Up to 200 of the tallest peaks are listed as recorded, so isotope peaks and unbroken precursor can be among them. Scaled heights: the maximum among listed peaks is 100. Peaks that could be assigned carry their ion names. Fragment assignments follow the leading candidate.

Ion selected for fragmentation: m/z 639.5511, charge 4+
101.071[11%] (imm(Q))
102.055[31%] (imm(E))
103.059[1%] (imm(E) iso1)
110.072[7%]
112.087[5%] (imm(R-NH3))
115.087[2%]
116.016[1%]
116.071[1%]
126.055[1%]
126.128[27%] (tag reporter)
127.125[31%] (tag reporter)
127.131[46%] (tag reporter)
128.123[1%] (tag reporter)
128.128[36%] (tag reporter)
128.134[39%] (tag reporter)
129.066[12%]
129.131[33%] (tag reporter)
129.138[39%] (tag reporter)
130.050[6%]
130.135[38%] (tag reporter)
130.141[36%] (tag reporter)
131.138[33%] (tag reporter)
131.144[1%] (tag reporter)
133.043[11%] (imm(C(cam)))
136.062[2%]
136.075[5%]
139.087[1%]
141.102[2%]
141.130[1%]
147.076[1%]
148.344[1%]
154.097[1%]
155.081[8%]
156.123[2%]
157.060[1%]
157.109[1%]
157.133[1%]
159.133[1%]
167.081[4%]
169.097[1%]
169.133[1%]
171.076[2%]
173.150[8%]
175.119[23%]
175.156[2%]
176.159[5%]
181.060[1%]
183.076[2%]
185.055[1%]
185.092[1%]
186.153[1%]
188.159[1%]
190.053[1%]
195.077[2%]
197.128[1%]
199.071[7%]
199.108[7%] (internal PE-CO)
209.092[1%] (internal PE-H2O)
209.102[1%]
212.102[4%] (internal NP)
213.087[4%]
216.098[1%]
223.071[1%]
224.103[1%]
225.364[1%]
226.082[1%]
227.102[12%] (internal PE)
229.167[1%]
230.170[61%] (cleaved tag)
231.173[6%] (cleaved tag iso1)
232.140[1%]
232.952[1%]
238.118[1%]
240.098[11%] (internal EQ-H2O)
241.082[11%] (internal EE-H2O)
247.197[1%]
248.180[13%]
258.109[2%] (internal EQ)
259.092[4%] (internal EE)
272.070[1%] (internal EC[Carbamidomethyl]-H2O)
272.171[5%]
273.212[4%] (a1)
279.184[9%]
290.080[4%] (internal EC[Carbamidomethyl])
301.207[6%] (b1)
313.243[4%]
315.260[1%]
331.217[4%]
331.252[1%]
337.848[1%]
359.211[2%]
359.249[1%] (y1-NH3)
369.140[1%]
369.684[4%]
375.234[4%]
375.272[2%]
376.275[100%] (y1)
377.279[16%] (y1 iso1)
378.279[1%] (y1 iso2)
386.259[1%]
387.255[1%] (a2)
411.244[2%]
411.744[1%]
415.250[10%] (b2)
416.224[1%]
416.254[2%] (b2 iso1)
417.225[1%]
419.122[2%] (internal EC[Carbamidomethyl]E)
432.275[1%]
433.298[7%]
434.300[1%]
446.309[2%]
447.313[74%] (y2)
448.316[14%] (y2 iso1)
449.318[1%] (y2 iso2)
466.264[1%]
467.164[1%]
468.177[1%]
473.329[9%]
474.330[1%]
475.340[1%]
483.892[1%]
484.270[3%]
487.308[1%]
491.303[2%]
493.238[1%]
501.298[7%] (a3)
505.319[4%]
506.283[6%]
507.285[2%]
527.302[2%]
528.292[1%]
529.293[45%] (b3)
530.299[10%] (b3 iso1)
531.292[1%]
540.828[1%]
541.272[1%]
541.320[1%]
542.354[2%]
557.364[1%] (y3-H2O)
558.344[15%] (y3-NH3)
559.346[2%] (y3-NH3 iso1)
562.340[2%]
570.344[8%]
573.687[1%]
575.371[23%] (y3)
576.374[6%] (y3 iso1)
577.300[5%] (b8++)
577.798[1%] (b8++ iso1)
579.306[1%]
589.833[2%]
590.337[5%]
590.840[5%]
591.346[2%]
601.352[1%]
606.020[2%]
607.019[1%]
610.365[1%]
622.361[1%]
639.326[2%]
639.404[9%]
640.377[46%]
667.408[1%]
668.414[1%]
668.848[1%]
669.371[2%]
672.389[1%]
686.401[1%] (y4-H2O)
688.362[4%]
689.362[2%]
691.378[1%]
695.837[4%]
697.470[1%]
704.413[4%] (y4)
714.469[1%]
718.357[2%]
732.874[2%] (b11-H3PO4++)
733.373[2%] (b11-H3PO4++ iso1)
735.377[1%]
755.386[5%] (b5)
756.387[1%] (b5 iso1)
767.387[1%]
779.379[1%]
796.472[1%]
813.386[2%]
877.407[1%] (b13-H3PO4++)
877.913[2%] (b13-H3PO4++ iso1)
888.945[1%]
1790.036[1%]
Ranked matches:
- [TMT6plex]-ANNPEQNRLS[Phospho]EC[Carbamidomethyl]EEQAK[TMT6plex]: 0.99
Modified residues: a TMT 6/10/11-plex tag on the N-terminus, phosphorylation on S10, carbamidomethylation on C12 and a TMT 6/10/11-plex tag on K17
Theoretical neutral mass: 2554.1889 Da
Cleavages seen: 9 of 16
Source protein: Staphylococcal nuclease domain-containing protein 1 (SND1, Q7KZF4)
Organism: Homo sapiens
Precursor neutral mass: 2554.175 Da

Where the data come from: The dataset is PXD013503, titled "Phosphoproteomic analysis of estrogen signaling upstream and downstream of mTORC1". The sample originates from Homo sapiens. Cells digested with trypsin, TMT-labelled, phosphopeptide-enriched and fractionated; LC-MS/MS on a Q Exactive. Sample conditions: strain: MCF-7; material: cells; mixed conditions: estrogen; estrogen plus rapamycin. Spectra were acquired on Q Exactive.